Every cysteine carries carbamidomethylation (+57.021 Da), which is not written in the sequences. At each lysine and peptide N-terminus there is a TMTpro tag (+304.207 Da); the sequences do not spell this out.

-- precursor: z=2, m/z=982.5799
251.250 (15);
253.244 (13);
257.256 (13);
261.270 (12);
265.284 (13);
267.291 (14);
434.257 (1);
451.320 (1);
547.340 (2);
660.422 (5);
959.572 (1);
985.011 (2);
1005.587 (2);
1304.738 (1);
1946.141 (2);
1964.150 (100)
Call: EILPTTPISEQK (0.90)
Monoisotopic mass: 1963.1487 Da; Bonds covered: 5 of 11; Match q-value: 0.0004; Observed mass: 1963.145 Da; Peptide ends: one end was not made by the enzyme; Residues whose order the peaks leave open: P4-T6, P7-Q11
Ion assignments: b1 = 434.257 | y1 = 451.320 | b2 = 547.340 | b3 = 660.422 | b6 = 959.572 | y6 = 1005.587 | y9 = 1304.738 | parent = 1964.150

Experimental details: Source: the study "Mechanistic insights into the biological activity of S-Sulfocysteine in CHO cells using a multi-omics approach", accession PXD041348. In terms of species, the sample is from Cricetulus griseus. Digestion protease: trypsin. The measurements were made on timsTOF Pro.